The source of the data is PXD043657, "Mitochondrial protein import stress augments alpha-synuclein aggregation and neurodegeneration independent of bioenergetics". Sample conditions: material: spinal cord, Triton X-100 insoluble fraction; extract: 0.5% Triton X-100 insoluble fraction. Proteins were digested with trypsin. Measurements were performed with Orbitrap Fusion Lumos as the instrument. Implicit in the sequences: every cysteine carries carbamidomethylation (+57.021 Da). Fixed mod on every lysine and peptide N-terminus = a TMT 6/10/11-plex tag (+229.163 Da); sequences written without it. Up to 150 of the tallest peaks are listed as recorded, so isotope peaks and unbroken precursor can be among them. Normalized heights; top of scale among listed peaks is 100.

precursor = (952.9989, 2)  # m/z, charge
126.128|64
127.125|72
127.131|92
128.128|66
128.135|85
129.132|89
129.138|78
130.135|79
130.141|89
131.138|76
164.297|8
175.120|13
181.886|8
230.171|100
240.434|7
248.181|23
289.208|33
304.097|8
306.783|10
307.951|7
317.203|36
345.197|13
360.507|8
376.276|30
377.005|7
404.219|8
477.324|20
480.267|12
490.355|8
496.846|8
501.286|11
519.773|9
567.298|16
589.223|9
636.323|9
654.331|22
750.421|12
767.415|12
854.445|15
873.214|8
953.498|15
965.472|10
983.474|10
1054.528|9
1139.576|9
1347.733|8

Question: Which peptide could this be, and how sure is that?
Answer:
  SYSSISEATGSETK: 99%

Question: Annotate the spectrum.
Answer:
ion	m/z
y(1) +K	376.276
y(2) +T	477.324
y(5) +GSE	750.421
b(1) +S	317.203
b(2) +Y	480.267
b(3) +S	567.298
b(4) +S	654.331
b(5) +I	767.415
b(6) +S	854.445
b(8) +EA	1054.528
b(4)-H2O	636.323
b(7)-H2O	965.472
a(1)	289.208
whole tag	230.171
reporter ion	126.128
reporter ion	127.125
reporter ion	127.131
reporter ion	128.128
reporter ion	128.135
reporter ion	129.132
reporter ion	129.138
reporter ion	130.135
reporter ion	130.141
reporter ion	131.138

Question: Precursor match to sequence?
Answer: The error is +2.7 ppm, given a calculated m/z of 952.9963.

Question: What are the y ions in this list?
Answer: y1, y2 and y5.

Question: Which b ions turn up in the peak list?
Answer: b1, b2, b3, b4, b5, b6 and b8.